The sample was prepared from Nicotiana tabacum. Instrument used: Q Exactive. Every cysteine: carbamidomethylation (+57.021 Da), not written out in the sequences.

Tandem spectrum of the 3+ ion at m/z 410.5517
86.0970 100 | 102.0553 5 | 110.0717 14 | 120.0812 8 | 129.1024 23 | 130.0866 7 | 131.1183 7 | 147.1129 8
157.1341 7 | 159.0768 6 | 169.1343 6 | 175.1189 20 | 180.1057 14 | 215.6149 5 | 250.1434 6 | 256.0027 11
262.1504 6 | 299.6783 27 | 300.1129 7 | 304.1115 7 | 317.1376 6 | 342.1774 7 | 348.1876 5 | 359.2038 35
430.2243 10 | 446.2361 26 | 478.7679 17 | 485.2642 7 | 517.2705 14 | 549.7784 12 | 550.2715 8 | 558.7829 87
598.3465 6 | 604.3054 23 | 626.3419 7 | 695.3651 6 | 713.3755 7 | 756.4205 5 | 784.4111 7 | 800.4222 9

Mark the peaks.
- 175.1189: y1 +R
- 262.1504: y2 +S
- 359.2038: y3 +P
- 180.1057: y3(2+)
- 446.2361: y4 +S
- 517.2705: y5 +A
- 604.3054: y6 +S
- 800.4222: y8 +PV
- 478.7679: y9(2+) +R
- 558.7829: y10(2+) +C
- 430.2243: b3 +LCR
- 215.6149: b3(2+)
- 626.3419: b5 +PV
- 713.3755: b6 +S
- 784.4111: b7 +A
- 342.1774: y3-NH3
- 549.7784: y10-H2O(2+)
- 550.2715: y10-NH3(2+)
- 695.3651: b6-H2O
- 348.1876: b6-H2O(2+)
- 598.3465: a5
- 756.4205: a7
- 159.0768: internal SA
- 317.1376: internal CR
- 86.0970: imm. L/I

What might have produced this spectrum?
LCRPVSASPSR (confident)